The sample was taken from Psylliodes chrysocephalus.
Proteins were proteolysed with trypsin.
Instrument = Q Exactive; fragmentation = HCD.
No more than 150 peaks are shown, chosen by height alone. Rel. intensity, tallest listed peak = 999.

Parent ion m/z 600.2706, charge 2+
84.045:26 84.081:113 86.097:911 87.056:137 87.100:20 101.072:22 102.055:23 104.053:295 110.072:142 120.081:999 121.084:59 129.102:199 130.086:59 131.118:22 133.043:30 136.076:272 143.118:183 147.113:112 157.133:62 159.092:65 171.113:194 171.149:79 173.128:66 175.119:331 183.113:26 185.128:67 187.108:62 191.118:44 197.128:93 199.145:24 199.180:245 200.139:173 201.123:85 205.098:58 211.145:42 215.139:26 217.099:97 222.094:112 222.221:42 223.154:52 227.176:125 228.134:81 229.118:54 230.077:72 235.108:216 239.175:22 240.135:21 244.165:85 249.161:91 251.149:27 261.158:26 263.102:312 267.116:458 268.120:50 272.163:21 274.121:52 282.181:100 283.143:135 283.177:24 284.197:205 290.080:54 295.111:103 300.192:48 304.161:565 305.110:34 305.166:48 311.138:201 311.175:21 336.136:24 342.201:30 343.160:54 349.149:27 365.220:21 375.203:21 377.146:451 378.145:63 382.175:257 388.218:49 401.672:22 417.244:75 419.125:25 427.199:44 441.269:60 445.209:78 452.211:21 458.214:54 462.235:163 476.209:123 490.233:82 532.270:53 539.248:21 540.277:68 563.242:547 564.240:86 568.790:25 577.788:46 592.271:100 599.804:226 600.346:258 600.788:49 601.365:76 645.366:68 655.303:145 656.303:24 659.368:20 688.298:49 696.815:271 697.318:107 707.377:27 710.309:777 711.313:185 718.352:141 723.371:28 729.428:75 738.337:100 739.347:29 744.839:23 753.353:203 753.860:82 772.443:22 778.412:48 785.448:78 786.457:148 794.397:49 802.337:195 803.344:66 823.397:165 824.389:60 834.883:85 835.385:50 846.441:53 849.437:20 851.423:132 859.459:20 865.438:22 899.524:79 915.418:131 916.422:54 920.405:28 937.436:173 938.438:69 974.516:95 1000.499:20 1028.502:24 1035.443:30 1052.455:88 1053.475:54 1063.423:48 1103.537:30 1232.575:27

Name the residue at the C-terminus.
R, arginine.

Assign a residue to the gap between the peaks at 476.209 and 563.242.
A difference of 87.033 is observed; it matches serine (S), residue mass 87.032.

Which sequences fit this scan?
FDNLFSGDER
Probability: 99%

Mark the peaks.
imm(F) 120.081
imm(L/I) 86.097
y6 710.309
y2 304.161
y5 563.242
b3 377.146
y1 175.119
b2 263.102
a2 235.108
y6 isotope 711.313
int NL-CO 200.139
y8 937.436
y7 823.397
a4 462.235
imm(N) 87.056
y4 476.209
y9 1052.455
y5 isotope 564.240
b4 490.233
int NL 228.134
int DN 230.077
y8 isotope 938.438
imm(F) isotope 121.084
int DNL 343.160
y2 isotope 305.166
y9-NH3 1035.443
y8-NH3 920.405
a3 349.149
int LF 261.158
imm(E-H2O) 84.045
imm(E) 102.055
int NLF 375.203
imm(L/I) isotope 87.100
Probably co-isolated: GLLLM(ox)DTTYR [z=2] - b2 171.113, b3 284.197, y4 540.277, y5 655.303, y6 802.337, y7 915.418, y8 1028.502